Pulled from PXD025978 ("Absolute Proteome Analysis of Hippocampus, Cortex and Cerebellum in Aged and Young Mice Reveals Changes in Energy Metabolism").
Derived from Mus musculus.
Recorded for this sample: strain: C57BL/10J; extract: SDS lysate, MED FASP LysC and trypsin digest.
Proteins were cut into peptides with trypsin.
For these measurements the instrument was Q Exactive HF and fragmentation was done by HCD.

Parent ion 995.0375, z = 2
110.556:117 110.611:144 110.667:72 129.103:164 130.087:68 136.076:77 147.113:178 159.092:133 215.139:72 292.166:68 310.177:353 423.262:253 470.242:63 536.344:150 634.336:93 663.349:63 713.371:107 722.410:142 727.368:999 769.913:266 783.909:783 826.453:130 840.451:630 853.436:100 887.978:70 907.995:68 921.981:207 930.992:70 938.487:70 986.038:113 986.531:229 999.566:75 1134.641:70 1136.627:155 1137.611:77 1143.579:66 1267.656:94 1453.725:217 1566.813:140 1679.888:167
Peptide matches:
1. ITWSIIREHMGEILYK 0.99
Mods: none | Backbone bonds with an ion: 9 of 15 | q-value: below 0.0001 | Source protein: V-type proton ATPase catalytic subunit A (Atp6v1a, P50516) | Location: 565-580
Fragment ions: 147.113 y1, 310.177 y2, 423.262 y3, 536.344 y4, 722.410 y6, 887.978 y14^2, 938.487 y15^2, 215.139 b2, 999.566 b8, 1136.627 b9, 1267.656 b10, 634.336 b10^2, 1453.725 b12, 727.368 b12^2, 1566.813 b13, 783.909 b13^2, 1679.888 b14, 840.451 b14^2, 921.981 b15^2, 129.103 y1-18, 130.087 y1-17, 292.166 y2-18, 470.242 b4-18, 986.038 precursor-18^2, 986.531 precursor-17^2, 136.076 imm. Y, 159.092 imm. W